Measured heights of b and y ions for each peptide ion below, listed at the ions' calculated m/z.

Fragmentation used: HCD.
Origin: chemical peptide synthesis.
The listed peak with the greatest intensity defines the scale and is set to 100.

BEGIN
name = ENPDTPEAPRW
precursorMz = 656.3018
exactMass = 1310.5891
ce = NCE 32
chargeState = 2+
      m/e   rel_int assignment
  205.097         9        y1
  244.093        10        b2
  378.195        13     y6 2+
  428.719         5     y7 2+
  458.251        16        y3
  529.288        17        y4
  534.759        14     y9 2+
  658.331         7        y5
  755.383       100        y6
  856.431        34        y7
  971.458        14        y8
 1068.511        33        y9
END

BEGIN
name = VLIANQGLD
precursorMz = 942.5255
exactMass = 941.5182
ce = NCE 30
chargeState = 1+
      m/e   rel_int assignment
  134.045         6        y1
  213.160       100        b2
  247.129        12        y2
  326.244        71        b3
  397.281        32        b4
  432.209        38        y4
  511.324        36        b5
  546.252        31        y5
  617.289        14        y6
  639.382        32        b6
  696.404        29        b7
  730.373        11        y7
END

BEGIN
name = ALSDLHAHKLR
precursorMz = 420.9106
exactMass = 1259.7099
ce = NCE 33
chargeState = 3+
      m/e   rel_int assignment
  175.119        38        y1
  185.128        14        b2
  277.182         3     y4 2+
  288.203        13        y2
  312.701         4     y5 2+
  381.230        62     y6 2+
  416.298        20        y3
  437.772        48     y7 2+
  495.286        12     y8 2+
  538.802        95     y9 2+
  543.806         8    b10 2+
  553.357        65        y4
  595.344        11    y10 2+
  624.394       100        y5
  637.330         2        b6
  761.453        34        y6
  874.537         6        y7
  989.564         2        y8
END

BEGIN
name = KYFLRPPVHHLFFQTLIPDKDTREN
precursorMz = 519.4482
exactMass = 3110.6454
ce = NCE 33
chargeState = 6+
      m/e   rel_int assignment
  133.061         4        y1
  292.166         1        b2
  325.489         4     y8 3+
  381.691         6     y6 2+
  425.908         5    b10 3+
  439.204         6     y7 2+
  463.603        10    b11 3+
  487.731       100     y8 2+
  512.626        10    b12 3+
  519.252        46        y4
  544.273        18     y9 2+
  552.318         7        b4
  561.649         5    b13 3+
  569.830         7     b9 2+
  600.815         1    y10 2+
  604.335         6    b14 3+
  634.279        13        y5
  638.018         1    b15 3+
  638.359        15    b10 2+
  651.338         3    y11 2+
  694.901        11    b11 2+
  708.419         2        b5
  762.374        11        y6
  768.435        12    b12 2+
  841.970         6    b13 2+
  877.401        11        y7
  905.999         4    b14 2+
  974.454         8        y8
 1138.652         1        b9
END

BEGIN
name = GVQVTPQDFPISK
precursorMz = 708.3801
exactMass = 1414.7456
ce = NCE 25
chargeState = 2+
      m/e   rel_int assignment
  147.113         2        y1
  157.097         8        b2
  234.145         6        y2
  285.156        47        b3
  384.224        18        b4
  444.282        15        y4
  466.248        11     y8 2+
  485.272        30        b5
  516.772         4     y9 2+
  591.350         8        y5
  630.335        11    y11 2+
  706.377         3        y6
  834.436         1        y7
  931.488       100        y8
  972.479         3        b9
 1032.536        56        y9
 1131.604        30       y10
 1182.615         2       b11
 1259.663         3       y11
 1269.647         1       b12
END

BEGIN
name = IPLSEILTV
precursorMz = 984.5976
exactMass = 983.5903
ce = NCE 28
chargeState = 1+
      m/e   rel_int assignment
  211.144         9        b2
  219.134         2        y2
  324.228         5        b3
  332.218         1        y3
  411.260         6        b4
  540.303        79        b5
  653.387       100        b6
  766.471        34        b7
  867.519         9        b8
  871.513         7        y8
END

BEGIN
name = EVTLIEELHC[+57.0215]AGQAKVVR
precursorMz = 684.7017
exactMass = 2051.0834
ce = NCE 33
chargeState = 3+
      m/e   rel_int assignment
  175.119        25        y1
  229.118        24        b2
  274.187        10        y2
  330.166        16        b3
  373.256         8        y3
  379.238        12     y7 2+
  443.250         3        b4
  494.771         9     y9 2+
  501.351         7        y4
  563.301        60    y10 2+
  572.388         9        y5
  619.843        26    y11 2+
  684.364        81    y12 2+
  685.377        49        b6
  748.886        80    y13 2+
  757.468        21        y7
  805.428       100    y14 2+
  828.505        33        y8
  861.970        33    y15 2+
  912.493        75    y16 2+
  988.536        87        y9
 1125.595        30       y10
 1238.679         3       y11
END

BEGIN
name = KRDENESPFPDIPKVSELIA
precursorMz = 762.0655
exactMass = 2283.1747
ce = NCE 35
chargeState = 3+
      m/e   rel_int assignment
  203.139        76        y2
  285.203         6        b2
  386.683        12     b6 2+
  400.230        10        b3
  430.199        46     b7 2+
  478.725       100     b8 2+
  529.273        20        b4
  552.259        87     b9 2+
  591.342         6    y11 2+
  643.316        14        b5
  658.299        55    b11 2+
  714.841        40    b12 2+
  772.358        43        b6
  821.440         6    y15 2+
  827.415         8    b14 2+
  856.514        30        y8
  859.390        83        b7
  876.949        13    b15 2+
  984.987        32    b17 2+
 1041.529        46    b18 2+
 1103.512        77        b9
 1181.678        26       y11
 1315.591        42       b11
 1428.675        18       b12
END

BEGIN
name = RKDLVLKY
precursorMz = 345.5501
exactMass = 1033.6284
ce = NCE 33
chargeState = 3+
      m/e   rel_int assignment
  143.105         2     b2 2+
  182.081        22        y1
  200.619        26     b3 2+
  257.161         9     b4 2+
  261.668         1     y4 2+
  285.203        12        b2
  306.695         2     b5 2+
  310.176        45        y2
  400.230       100        b3
  423.260        15        y3
  513.314        34        b4
  522.329         5        y4
  612.383        22        b5
  725.467         8        b6
END

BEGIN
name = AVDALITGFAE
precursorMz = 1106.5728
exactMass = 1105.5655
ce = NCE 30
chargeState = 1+
      m/e   rel_int assignment
  171.113        11        b2
  219.098        13        y2
  286.140        41        b3
  357.177        92        b4
  470.261       100        b5
  524.235        11        y5
  583.345        17        b6
  637.319        10        y6
  684.393         8        b7
  741.414        12        b8
END